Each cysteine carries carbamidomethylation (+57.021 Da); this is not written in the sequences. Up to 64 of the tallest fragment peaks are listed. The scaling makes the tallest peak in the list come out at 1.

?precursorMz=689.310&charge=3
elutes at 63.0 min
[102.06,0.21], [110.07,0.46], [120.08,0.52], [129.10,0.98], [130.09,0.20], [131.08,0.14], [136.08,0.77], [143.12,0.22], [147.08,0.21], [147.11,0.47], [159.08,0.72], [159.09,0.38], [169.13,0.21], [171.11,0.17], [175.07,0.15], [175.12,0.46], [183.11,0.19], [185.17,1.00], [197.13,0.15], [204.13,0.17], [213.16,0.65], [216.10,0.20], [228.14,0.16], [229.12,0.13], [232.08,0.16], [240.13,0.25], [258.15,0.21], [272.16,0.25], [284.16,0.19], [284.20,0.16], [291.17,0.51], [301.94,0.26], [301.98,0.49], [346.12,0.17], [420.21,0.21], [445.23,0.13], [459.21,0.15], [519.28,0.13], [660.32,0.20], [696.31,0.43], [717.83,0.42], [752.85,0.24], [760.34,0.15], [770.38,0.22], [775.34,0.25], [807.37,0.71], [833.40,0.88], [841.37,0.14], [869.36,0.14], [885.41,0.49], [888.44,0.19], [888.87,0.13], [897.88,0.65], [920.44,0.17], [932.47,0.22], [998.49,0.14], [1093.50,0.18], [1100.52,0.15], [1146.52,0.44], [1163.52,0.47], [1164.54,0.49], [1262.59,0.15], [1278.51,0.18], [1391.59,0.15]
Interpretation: TGLGGMDN[+0.9840]GYTIDHNVESGK (95%)
Mods: deamidation on N8
Explained intensity: 44%
Protein match: Serine/threonine-protein phosphatase 7 (PP7, Q9FN02)
Organism: Arabidopsis thaliana
Precursor neutral mass: 2064.908 Da
Order not fixed by the main ion series: T1-G2, G5-M6, Y10-T11, H14-N15
Peaks accounted for: y1 +K (147.11), y2 +G (204.13), y3 +S (291.17), y4 +E (420.21), y5 +V (519.28), y7 +HN (770.38), y8 +D (885.41), y9 +I (998.49), y11 +YT (1262.59), y12++ +G (660.32), y13++ +N[+0.9840] (717.83), y14++ +D (775.34), y16++ +GM (869.36), y17++ +G (897.88), b2 +TG (159.08), b3 +L (272.16), y1-H2O (129.10), y1-NH3 (130.09), y17-H2O++ (888.87), b12-H2O (1163.52), b13-H2O (1278.51), a2 (131.08), internal-GLG (228.14), immonium E (102.06), immonium H (110.07), immonium Y (136.08)

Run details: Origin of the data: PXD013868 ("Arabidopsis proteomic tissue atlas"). Sample from Arabidopsis thaliana. Recorded for this sample: strain: Columbia-0; genotype: wild type. Digested with trypsin. The instrument was Q Exactive HF, and the fragmentation method was HCD.